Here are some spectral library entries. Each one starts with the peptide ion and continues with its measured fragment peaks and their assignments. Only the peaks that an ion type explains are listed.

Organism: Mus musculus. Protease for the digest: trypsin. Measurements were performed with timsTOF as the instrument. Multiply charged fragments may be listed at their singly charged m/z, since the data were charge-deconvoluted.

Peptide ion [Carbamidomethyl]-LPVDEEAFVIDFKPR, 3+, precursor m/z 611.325
Mz 143.118 Int 100 "a1"
Mz 169.133 Int 24 "int PV-CO"
Mz 175.119 Int 8 "y1"
Mz 197.128 Int 11 "int PV"
Mz 235.106 Int 6 "int DF-CO"
Mz 245.076 Int 7 "int DE"
Mz 263.103 Int 7 "int DF"
Mz 272.171 Int 22 "y2"
Mz 312.155 Int 15 "int PVD"
Mz 374.119 Int 5 "int DEE"
Mz 400.267 Int 10 "y3"
Mz 441.197 Int 8 "int PVDE"
Mz 445.155 Int 7 "int DEEA"
Mz 547.334 Int 57 "y4"
Mz 570.239 Int 9 "int PVDEE"
Mz 641.278 Int 14 "int PVDEEA"
Mz 662.361 Int 52 "y5"
Mz 740.345 Int 15 "b6"
Mz 775.445 Int 70 "y6"
Mz 811.381 Int 28 "b7"
Mz 874.514 Int 30 "y7"
Mz 1021.581 Int 26 "y8"
Mz 1092.618 Int 19 "y9"
Mz 1221.661 Int 7 "y10"
Mz 1465.730 Int 22 "y12"
Mz 1661.842 Int 10 "y14"
Assignment confidence: 0.90

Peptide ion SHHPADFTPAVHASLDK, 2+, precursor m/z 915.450
Mz 129.102 Int 17 "y1-H2O"
Mz 130.086 Int 3 "y1-NH3"
Mz 147.113 Int 7 "y1"
Mz 225.098 Int 43 "b2"
Mz 235.119 Int 13 "int HP"
Mz 344.146 Int 77 "b3-H2O"
Mz 362.157 Int 71 "b3"
Mz 462.255 Int 7 "y4"
Mz 533.293 Int 6 "y5"
Mz 645.273 Int 4 "b6"
Mz 670.358 Int 10 "y6"
Mz 937.509 Int 19 "y9"
Mz 1038.558 Int 4 "y10"
Mz 1160.550 Int 4 "b11"
Mz 1185.633 Int 7 "y11"
Mz 1300.658 Int 5 "y12"
Mz 1371.693 Int 10 "y13"
Mz 1450.738 Int 5 "y14-H2O"
Mz 1468.743 Int 100 "y14"
Mz 1587.794 Int 31 "y15-H2O"
Mz 1605.803 Int 22 "y15"
Assignment confidence: 0.99